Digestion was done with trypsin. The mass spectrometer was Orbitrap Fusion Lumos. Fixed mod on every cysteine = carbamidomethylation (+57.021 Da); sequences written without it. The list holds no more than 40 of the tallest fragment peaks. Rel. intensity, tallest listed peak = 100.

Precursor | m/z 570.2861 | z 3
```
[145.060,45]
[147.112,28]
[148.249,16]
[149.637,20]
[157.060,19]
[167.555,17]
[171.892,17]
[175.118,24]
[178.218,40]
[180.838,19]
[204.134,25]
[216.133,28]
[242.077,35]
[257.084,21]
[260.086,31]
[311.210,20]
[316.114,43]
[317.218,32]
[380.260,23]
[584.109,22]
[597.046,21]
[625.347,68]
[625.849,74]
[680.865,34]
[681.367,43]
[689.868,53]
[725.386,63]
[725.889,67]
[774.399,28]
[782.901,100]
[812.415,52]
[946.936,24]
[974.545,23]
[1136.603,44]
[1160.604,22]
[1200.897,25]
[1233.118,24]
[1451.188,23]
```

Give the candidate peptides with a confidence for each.
GSDAEIYQERKDLGK, probability 99%

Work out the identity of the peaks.
782.901	y13++
625.849	y10++ iso1
625.347	y10++
725.889	y12++ iso1
725.386	y12++
689.868	y11++
145.060	b2+
1136.603	y9+
681.367	y11-H2O++ iso1
316.114	internal DAE
242.077	b3-H2O+
680.865	y11-H2O++
317.218	y3+
260.086	b3+
147.112	y1+
204.134	y2+

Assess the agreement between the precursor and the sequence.
Error -3.7 ppm vs. calculated m/z 570.2882.

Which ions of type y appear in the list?
y1, y2, y3, y9, y10, y11, y12 and y13.